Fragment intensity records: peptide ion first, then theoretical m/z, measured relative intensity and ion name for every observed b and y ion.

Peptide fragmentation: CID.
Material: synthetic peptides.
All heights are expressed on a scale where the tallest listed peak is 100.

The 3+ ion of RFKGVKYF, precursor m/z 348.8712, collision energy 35
166.086 44 y1
216.640 3 b3^2
245.150 11 b4^2
278.660 5 y4^2
294.684 5 b5^2
304.177 51 b2
307.171 16 y5^2
329.150 16 y2
358.732 47 b6^2
371.218 2 y6^2
432.272 100 b3
440.264 44 b7^2
457.245 43 y3
489.293 2 b4
556.313 6 y4
588.362 8 b5
613.334 24 y5
716.457 2 b6

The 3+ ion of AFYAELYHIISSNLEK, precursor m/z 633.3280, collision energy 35
219.113 5 b2
382.176 4 b3
453.213 2 b4
498.235 1 b8^2
520.790 5 y9^2
554.777 2 b9^2
582.256 1 b5
590.314 2 y5
602.322 8 y10^2
611.319 5 b10^2
654.835 1 b11^2
658.864 6 y11^2
677.346 10 y6
695.340 2 b6
723.385 12 y12^2
758.904 26 y13^2
790.430 2 y7
840.436 100 y14^2
858.403 1 b7
876.436 2 b15^2
1108.546 3 b9

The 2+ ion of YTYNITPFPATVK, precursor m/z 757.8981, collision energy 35
246.181 1 y2
265.118 2 b2
347.229 3 y3
418.266 1 y4
430.747 1 y8^2
487.289 1 y9^2
515.319 24 y5
542.225 7 b4
544.311 2 y10^2
625.843 12 y11^2
655.309 34 b5
662.387 5 y6
759.440 1 y7
853.409 3 b7
860.488 100 y8
973.572 15 y9
1000.477 7 b8
1087.615 9 y10
1168.567 2 b10
1250.678 3 y11
1269.615 1 b11
1368.683 2 b12

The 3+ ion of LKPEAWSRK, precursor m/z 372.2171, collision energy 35
242.186 6 b2
288.666 1 y4^2
324.185 6 y5^2
390.246 2 y3
437.233 100 y7^2
484.769 1 b8^2
501.280 4 y8^2
576.325 1 y4
647.362 3 y5

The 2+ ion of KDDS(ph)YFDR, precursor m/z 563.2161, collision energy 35
175.119 50 y1
244.129 43 b2
290.146 31 y2
300.642 5 y4^2
345.113 7 b5^2
359.156 62 b3
384.142 4 y5^2
418.647 11 b6^2
437.214 56 y3
441.655 15 y6^2
476.160 22 b7^2
499.169 53 y7^2
526.154 32 b4
600.278 100 y4
689.218 10 b5
767.276 45 y5
836.286 24 b6
882.303 32 y6
951.313 49 b7
997.330 66 y7

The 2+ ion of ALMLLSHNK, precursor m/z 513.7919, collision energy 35
185.128 16 b2
243.127 5 y4^2
261.156 21 y2
316.169 36 b3
356.211 3 y6^2
398.215 16 y3
421.731 100 y7^2
429.253 29 b4
478.273 17 y8^2
485.247 66 y4
542.337 11 b5
598.331 72 y5
629.369 5 b6
711.415 57 y6
766.428 15 b7
842.455 51 y7
880.471 7 b8